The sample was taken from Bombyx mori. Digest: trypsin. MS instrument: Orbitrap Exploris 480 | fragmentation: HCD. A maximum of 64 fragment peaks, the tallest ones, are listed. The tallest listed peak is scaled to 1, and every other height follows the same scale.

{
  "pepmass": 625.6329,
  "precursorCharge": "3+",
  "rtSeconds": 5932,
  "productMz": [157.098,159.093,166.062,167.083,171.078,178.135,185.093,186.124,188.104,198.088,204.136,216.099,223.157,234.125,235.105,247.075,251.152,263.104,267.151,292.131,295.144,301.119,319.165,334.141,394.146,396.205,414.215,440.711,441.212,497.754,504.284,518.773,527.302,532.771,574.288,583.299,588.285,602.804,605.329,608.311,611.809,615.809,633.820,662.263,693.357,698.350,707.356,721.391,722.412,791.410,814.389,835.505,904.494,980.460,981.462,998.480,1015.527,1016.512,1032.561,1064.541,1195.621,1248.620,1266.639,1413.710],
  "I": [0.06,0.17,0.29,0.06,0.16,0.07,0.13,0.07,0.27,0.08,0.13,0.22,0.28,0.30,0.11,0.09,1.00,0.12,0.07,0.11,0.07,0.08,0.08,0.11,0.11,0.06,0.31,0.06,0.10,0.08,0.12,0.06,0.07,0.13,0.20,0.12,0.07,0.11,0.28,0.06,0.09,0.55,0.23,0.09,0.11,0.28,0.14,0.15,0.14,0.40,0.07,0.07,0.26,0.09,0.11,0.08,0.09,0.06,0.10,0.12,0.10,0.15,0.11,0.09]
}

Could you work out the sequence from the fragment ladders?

Precursor: m/z 625.6329; charge: 3+; neutral mass: 1873.877 Da.

Series: y; read from: C-terminus; start: water plus a proton (19.018):
y2 204.136: +185.118 = tentatively G + K, order unknown
y3 319.165: +115.029 = D
y4 504.284: +185.119 = K(+57.02)
y5 605.329: +101.045 = T
y6 791.410: +186.081 = W
y7 904.494: +113.084 = L/I
y8 1032.561: +128.067 = Q
y9 1195.621: +163.060 = Y
y10 1266.639: +71.018 = A
y11 1413.710: +147.071 = F
Intact peptide (MH+) less the final y ion: 461.17 = a stretch of undetermined residues

These singly charged ions give only part of the sequence: (461.17 Da)FAYQLWTK[Carbamidomethyl]D(185.118 Da). L stands for leucine or isoleucine, which have the same mass.

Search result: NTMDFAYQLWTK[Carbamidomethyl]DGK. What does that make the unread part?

NTMD accounts for the 461.17 gap (calc. 461.158).
GK accounts for the 185.118 gap (calc. 185.116).
Peptide mass: 1873.867 Da (calculated).

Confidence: highly likely, 85%
Matched peaks: 159.093 imm. W; 186.124 y2-H2O; 188.104 a2; 198.088 b2-H2O; 204.136 y2; 216.099 b2; 319.165 y3; 334.141 int(DFA); 394.146 int(MDF); 396.205 y6++; 504.284 y4; 588.285 int(WTK[Carbamidomethyl]D); 605.329 y5; 633.820 y10++; 662.263 b6-H2O; 698.350 y11-H2O++; 707.356 y11++; 791.410 y6; 904.494 y7; 1015.527 y8-NH3; 1032.561 y8; 1195.621 y9; 1248.620 y10-H2O; 1266.639 y10; 1413.710 y11